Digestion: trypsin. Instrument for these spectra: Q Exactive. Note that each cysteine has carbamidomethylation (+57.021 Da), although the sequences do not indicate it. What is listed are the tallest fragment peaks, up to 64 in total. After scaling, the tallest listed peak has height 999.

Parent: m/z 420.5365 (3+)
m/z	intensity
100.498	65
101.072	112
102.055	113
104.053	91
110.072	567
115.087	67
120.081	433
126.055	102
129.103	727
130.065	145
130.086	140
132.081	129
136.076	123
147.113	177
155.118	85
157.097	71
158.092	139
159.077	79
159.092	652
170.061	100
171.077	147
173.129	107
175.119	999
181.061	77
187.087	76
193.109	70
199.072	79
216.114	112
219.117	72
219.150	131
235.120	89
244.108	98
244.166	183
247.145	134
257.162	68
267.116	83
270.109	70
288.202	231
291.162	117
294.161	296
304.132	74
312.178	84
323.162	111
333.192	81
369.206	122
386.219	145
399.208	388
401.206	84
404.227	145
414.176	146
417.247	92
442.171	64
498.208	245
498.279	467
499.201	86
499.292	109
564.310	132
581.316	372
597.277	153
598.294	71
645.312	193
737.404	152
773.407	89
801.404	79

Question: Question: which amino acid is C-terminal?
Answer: R, arginine.

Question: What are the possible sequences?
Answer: QSGWGVM[Oxidation]VSHR (99%)

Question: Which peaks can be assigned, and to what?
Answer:
175.119  y1+
312.178  y2+
399.208  y3+
498.279  y4+
645.312  y5+
323.162  y5++
801.404  y7+
401.206  y7++
158.092  y1-NH3+
581.316  y5-CH4SO+
291.162  y5-CH4SO++
737.404  y7-CH4SO+
369.206  y7-CH4SO++
199.072  b2-NH3+
442.171  b4-NH3+
498.208  b5-H2O+
597.277  b6-H2O+
101.072  a1+
129.103  int(GV-CO)
157.097  int(GV)
216.114  int(GW-CO)
244.108  int(GW)
304.132  int(GVM[Oxidation])
104.053  imm M
110.072  imm H
159.092  imm W

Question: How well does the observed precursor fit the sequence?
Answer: With a calculated m/z of 420.5365, the error comes to 0.0 ppm.

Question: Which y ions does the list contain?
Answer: y1, y2, y3, y4, y5 and y7.